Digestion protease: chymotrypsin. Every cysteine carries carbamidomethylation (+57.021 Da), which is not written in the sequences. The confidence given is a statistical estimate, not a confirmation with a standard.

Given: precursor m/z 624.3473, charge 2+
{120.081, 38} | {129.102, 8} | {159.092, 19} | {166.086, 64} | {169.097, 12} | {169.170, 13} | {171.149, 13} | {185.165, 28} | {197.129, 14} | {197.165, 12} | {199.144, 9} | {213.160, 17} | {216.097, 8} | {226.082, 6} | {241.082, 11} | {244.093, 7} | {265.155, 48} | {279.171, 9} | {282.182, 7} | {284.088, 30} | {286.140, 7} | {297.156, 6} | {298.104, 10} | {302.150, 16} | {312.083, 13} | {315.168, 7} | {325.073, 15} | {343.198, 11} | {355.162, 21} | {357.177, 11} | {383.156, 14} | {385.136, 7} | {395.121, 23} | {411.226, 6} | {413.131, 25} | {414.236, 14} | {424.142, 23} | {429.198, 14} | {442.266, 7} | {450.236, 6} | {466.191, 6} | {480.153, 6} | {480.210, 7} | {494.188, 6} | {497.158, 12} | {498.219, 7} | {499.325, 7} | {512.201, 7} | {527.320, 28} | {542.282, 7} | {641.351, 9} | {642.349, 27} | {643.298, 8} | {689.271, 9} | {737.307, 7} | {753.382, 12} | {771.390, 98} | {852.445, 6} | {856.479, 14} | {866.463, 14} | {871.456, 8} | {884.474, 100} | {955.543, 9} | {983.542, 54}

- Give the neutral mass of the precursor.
  It is 1246.680 Da, since (m/z − 1.00728) × 2 gives that value.

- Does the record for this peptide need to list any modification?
  Negative.

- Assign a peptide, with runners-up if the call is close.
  {"KDVALDEIVVF": 0.99}

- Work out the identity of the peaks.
  166.086 (y1), 265.155 (y2), 343.198 (b3), 414.236 (b4), 527.320 (b5), 642.349 (b6), 771.390 (b7), 884.474 (b8), 983.542 (b9), 753.382 (b7-18), 866.463 (b8-18), 499.325 (a5), 856.479 (a8), 955.543 (a9), 171.149 (int. VV-28), 185.165 (int. IV-28), 199.144 (int. VV), 213.160 (int. IV), 286.140 (int. DVA), 429.198 (int. ALDE), 120.081 (imm. F)

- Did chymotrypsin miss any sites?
  The count is 1, after L5.